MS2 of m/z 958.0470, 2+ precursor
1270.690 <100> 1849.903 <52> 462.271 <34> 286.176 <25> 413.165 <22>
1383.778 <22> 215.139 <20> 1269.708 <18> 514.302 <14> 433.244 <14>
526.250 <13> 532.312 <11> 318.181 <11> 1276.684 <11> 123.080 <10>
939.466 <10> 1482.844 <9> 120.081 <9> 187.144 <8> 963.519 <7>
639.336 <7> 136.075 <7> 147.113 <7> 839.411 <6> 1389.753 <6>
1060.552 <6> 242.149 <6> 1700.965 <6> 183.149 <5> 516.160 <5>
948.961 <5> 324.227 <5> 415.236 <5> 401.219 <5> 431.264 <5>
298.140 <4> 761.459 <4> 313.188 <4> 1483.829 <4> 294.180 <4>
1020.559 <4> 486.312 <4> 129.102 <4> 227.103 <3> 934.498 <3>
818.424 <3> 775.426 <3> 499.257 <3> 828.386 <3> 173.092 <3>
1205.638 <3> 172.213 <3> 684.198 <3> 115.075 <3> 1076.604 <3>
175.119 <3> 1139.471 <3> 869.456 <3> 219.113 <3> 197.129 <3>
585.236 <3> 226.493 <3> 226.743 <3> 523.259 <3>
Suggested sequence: TLAFVLPILESLTN(+0.98)GPTK
Conf.: moderate
Measured neutral mass: 1914.079 Da
Annotation:
- 120.081: imm F
- 129.102: y1-H2O
- 147.113: y1
- 187.144: a2
- 197.129: b2-H2O
- 215.139: b2
- 219.113: int(AF)
- 286.176: b3
- 318.181: int(AFV)
- 324.227: int(LPI)
- 415.236: b4-H2O
- 431.264: int(LAFV)
- 433.244: b4
- 514.302: b5-H2O
- 532.312: b5
- 818.424: y8
- 1060.552: y10
- 1270.690: y12
- 1383.778: y13
- 1482.844: y14

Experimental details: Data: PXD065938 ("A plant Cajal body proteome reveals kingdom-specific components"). Taxon: Nicotiana benthamiana. Sample conditions: material: leaf nuclear fractions and isolated Cajal bodies; extract: fluorescence-activated sorted nuclei and particles, crosslink reversed; method: label-free, Orbitrap Exploris 480, top20 HCD; pooled peak list. The digestion used trypsin. Note that fragments of known charge are reported as if singly charged.